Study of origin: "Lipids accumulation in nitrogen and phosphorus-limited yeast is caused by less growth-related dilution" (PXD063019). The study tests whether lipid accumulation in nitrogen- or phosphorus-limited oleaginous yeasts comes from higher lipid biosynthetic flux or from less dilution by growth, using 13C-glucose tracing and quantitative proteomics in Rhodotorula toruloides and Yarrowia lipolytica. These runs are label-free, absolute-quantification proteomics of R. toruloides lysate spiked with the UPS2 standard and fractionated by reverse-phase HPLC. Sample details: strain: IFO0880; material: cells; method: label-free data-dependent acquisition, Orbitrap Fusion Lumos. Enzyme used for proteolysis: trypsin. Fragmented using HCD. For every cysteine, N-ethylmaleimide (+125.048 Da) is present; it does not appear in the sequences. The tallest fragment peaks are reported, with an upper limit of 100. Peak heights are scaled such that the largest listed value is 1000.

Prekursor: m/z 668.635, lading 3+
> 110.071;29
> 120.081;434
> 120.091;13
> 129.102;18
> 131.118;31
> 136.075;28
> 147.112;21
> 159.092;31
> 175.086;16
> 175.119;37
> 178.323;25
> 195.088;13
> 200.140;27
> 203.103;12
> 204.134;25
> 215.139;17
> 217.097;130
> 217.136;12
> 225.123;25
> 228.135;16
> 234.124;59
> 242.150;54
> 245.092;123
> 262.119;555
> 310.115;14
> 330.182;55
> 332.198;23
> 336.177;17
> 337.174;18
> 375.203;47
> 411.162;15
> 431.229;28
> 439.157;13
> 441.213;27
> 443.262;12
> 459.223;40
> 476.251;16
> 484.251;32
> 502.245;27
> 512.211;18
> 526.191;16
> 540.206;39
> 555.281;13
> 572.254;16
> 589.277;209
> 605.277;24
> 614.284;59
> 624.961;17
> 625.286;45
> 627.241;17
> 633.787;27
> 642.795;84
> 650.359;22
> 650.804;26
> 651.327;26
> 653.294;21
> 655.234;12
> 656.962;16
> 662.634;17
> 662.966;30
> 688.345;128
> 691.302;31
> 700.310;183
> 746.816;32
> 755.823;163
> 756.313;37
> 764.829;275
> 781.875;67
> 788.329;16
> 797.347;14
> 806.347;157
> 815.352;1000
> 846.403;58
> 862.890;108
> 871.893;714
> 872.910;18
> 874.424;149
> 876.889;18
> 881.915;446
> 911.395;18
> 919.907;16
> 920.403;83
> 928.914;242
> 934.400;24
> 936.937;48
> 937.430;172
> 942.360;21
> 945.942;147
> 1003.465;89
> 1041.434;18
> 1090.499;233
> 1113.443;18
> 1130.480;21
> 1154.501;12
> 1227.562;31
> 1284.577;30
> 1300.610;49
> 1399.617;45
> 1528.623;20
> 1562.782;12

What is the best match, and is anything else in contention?
FNITEDGHSEWVSCVR
Match confidence: almost certain, 99%

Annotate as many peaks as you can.
110.071 (imm(H)); 120.081 (imm(F)); 159.092 (imm(W)); 175.119 (y1); 195.088 (internal GH); 200.140 (internal NI-CO); 215.139 (internal IT); 228.135 (internal NI); 234.124 (a2); 245.092 (b2-NH3); 262.119 (b2); 310.115 (internal DGH); 375.203 (b3); 411.162 (internal GHSE); 439.157 (internal EDGH); 459.223 (b4-NH3); 476.251 (b4); 502.245 (y3); 572.254 (y4-NH3); 589.277 (y4); 605.277 (y9-H2O++); 614.284 (y9++); 633.787 (y10-H2O++); 642.795 (y10++); 662.634 (precursor-H2O+++); 662.966 (precursor-NH3+++); 688.345 (y5); 691.302 (y11-H2O++); 700.310 (y11++); 755.823 (y12-H2O++); 756.313 (y12-NH3++); 764.829 (y12++); 806.347 (y13-H2O++); 815.352 (y13++); 862.890 (y14-H2O++); 871.893 (y14++); 874.424 (y6); 919.907 (y15-H2O++); 920.403 (y15-NH3++); 928.914 (y15++); 1003.465 (y7); 1090.499 (y8); 1113.443 (b10-NH3); 1130.480 (b10); 1227.562 (y9); 1284.577 (y10); 1399.617 (y11)

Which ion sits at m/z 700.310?
The m/z 700.310 peak is y11++, meaning the last 11 residues (DGHSEWVSCVR), charge 2+.

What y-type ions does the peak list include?
y1, y3, y4, y5, y6, y7, y8, y9, y10, y11, y12, y13, y14 and y15.